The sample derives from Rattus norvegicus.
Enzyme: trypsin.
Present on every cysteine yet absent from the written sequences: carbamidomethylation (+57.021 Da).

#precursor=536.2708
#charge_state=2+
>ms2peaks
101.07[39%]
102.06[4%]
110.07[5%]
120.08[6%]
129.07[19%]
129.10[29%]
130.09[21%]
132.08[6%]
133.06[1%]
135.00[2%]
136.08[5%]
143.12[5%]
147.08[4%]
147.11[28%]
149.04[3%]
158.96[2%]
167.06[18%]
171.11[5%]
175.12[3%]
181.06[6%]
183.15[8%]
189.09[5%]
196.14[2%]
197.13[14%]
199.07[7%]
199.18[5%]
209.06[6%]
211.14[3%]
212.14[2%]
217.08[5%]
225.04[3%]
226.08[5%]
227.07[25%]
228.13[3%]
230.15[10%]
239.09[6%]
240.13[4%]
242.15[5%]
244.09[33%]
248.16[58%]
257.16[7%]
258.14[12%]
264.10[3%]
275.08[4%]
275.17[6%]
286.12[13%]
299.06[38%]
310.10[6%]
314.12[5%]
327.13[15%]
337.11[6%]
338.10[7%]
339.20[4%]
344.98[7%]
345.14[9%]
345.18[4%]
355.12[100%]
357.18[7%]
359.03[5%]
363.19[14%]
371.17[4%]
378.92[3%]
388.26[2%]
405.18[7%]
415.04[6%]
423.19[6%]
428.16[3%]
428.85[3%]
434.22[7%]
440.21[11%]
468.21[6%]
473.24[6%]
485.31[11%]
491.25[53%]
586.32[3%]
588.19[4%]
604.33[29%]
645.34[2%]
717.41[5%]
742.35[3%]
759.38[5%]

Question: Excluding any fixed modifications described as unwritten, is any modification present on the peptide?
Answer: Yes - cyclisation to pyroglutamate on the N-terminus.

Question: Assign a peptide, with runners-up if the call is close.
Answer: [-17.0265]-QDQIIGADTK (prob. 99%)

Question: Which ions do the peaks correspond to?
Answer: 355.12 (b3); 248.16 (y2); 491.25 (y5); 101.07 (immonium Q); 244.09 (int(DQ)); 129.10 (y1-H2O); 604.33 (y6); 147.11 (y1); 227.07 (b2); 130.09 (y1-NH3); 129.07 (int(GA)); 327.13 (a3); 363.19 (y3); 440.21 (a4); 230.15 (y2-H2O); 345.14 (int(GADT)); 199.07 (a2); 434.22 (y4); 338.10 (b3-NH3); 357.18 (int(DQI)); 337.11 (b3-H2O); 473.24 (y5-H2O); 209.06 (b2-H2O); 468.21 (b4); 189.09 (int(DT-CO)); 171.11 (int(IG)); 717.41 (y7); 143.12 (int(IG-CO)); 242.15 (int(QI)); 217.08 (int(DT)); 345.18 (y3-H2O); 586.32 (y6-H2O)

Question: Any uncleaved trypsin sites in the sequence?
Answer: None were missed.